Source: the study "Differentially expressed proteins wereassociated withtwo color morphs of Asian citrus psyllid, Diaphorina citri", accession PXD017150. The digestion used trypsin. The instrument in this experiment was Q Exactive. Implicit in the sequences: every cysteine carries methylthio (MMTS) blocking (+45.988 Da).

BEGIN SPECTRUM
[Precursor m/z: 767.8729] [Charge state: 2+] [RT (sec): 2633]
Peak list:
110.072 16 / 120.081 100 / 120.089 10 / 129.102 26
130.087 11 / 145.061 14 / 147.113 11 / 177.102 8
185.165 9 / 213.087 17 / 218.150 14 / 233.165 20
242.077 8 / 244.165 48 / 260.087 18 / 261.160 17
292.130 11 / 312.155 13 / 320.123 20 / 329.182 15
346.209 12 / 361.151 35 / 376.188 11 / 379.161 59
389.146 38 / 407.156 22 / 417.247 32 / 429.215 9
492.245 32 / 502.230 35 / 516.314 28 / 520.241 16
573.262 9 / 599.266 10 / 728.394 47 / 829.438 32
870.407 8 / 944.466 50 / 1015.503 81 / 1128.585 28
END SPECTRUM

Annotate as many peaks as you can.
- immonium F, 120.081
- y1-H2O, 129.102
- y1-NH3, 130.087
- y1, 147.113
- internal PD, 213.087
- y2, 218.150
- internal FL-CO, 233.165
- b3-H2O, 242.077
- b3, 260.087
- internal FL, 261.160
- internal PDV, 312.155
- internal DGF, 320.123
- y3-NH3, 329.182
- y3, 346.209
- a4, 379.161
- b4-H2O, 389.146
- b4, 407.156
- y4, 417.247
- a5, 492.245
- b5-H2O, 502.230
- y5, 516.314
- b5, 520.241
- b6-H2O, 573.262
- y7, 728.394
- y8, 829.438
- y9, 944.466
- y10, 1015.503
- y11, 1128.585

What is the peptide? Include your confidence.
SDGFLADTPDVAQAK (very strong, 99%)

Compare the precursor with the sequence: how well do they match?
The deviation from the calculated m/z of 767.8728 is +0.1 ppm.